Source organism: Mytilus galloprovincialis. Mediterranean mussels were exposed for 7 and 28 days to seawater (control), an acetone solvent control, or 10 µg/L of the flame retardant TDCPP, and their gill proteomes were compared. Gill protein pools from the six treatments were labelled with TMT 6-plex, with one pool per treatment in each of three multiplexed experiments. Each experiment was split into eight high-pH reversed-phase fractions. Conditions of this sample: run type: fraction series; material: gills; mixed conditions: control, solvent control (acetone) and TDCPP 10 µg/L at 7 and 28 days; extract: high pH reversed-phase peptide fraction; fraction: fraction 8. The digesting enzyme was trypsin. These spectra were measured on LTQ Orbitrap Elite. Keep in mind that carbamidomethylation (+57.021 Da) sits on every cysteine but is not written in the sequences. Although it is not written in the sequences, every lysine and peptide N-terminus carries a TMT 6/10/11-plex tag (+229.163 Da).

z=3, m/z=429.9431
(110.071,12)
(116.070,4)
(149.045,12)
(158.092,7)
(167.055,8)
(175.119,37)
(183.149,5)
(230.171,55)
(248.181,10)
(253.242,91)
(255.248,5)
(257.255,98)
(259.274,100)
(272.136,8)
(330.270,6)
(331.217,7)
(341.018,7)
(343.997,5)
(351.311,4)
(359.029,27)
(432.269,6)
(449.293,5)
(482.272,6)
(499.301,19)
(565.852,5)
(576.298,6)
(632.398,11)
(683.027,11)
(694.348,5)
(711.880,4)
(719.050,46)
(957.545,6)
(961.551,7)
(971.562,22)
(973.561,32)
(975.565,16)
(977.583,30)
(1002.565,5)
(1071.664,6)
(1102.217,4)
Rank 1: TTKPLNR
Confidence in the match: 90%
Next best: none close
Calculated mass: 1286.8076 Da
Share of listed intensity explained: 19%
Bonds covered: 4 of 6
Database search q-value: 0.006
From protein: VWFA domain-containing protein (MGAL_10B022924, A0A8B6HIP6)
Protein positions: 541-547
Species: Mytilus galloprovincialis
Observed mass: 1286.807 Da
Matched peaks:
158.092,y_1-NH3
175.119,y_1
230.171,cleaved tag
272.136,y_2-NH3
331.217,b_1
432.269,b_2
482.272,y_4-NH3
499.301,y_4